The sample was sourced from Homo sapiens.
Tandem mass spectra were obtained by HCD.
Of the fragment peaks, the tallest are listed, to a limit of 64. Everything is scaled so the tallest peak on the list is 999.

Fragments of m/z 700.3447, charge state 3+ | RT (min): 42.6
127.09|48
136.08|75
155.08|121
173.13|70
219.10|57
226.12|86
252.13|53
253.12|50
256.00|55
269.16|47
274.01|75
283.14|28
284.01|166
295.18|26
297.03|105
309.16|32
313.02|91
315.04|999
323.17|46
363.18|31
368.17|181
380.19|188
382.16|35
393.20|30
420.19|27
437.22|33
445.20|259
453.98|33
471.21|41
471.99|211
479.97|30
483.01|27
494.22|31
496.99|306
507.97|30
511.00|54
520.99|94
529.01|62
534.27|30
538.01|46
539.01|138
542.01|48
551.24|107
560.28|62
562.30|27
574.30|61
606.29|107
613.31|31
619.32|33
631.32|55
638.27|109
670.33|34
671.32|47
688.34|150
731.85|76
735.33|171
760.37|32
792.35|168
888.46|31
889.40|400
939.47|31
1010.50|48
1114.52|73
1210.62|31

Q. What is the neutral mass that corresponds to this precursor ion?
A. Neutral mass = 3 × (m/z − 1.00728) = 2098.012 Da.

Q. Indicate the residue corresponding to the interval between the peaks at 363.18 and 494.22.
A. Measured gap 131.04 versus residue mass 131.04: a match to methionine (M).

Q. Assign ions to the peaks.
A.
  363.18 y(3) +MGR
  494.22 y(4) +M
  551.24 y(5) +G
  638.27 y(6) +S
  735.33 y(7) +P
  368.17 y(7)^2
  792.35 y(8) +G
  889.40 y(9) +P
  445.20 y(9)^2
  1114.52 y(12) +PGA
  606.29 y(13)^2 +P
  731.85 y(16)^2 +PPG
  760.37 y(17)^2 +G
  888.46 b(10)
  1210.62 b(14)
  562.30 b(6)-H2O
  619.32 b(7)-H2O
  173.13 a(2)
  226.12 internal PGA
  252.13 internal PGP
  283.14 internal GPQ
  309.16 internal GPPG
  323.17 internal PPGA
  380.19 internal PGPQ
  437.22 internal PGPQG
  534.27 internal PGPQGP

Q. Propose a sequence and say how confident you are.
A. SLPGPQGPPGPPGAPGPSGMMGR [0.99]